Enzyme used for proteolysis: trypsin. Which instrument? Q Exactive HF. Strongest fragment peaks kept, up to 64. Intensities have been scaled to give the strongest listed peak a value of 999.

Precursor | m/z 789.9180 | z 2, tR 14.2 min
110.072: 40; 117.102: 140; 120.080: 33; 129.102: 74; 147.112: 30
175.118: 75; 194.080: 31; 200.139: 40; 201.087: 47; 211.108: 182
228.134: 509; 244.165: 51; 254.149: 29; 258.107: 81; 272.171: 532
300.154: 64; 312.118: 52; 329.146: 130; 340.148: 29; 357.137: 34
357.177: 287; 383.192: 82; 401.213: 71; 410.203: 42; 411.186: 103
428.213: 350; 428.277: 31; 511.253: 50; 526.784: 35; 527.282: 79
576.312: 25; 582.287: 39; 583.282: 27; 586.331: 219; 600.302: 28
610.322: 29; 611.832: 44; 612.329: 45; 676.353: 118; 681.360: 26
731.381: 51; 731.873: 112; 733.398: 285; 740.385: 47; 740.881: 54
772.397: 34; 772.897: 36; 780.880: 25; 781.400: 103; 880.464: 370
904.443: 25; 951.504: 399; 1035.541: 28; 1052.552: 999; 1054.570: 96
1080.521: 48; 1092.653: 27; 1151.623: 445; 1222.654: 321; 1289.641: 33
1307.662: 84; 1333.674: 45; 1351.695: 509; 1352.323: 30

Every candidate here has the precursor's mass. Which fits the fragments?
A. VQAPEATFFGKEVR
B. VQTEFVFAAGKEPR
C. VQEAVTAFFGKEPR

Choice C, VQEAVTAFFGKEPR.

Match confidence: 99%
Assigned peaks:
1052.552: y9
272.171: y2
228.134: b2
1351.695: y12
1151.623: y10
951.504: y8
880.464: y7
428.213: b4
1222.654: y11
357.177: b3
733.398: y6
586.331: y5
211.108: b2-NH3
329.146: int QEA
676.353: y12 2+
731.873: y13-NH3 2+
411.186: b4-NH3
781.400: precursor-NH3 2+
1307.662: b12
258.107: int QE
527.282: b5
175.118: y1
401.213: y3
300.154: int EAV
740.881: y13 2+ isotope
731.381: y13-H2O 2+
201.087: int EA
740.385: y13 2+
612.329: y11 2+ isotope
1333.674: y12-H2O
611.832: y11 2+
410.203: b4-H2O
200.139: a2
526.784: y9 2+
1289.641: b12-H2O
120.080: imm. F
610.322: b6-H2O
340.148: b3-NH3
681.360: b7-H2O
576.312: y10 2+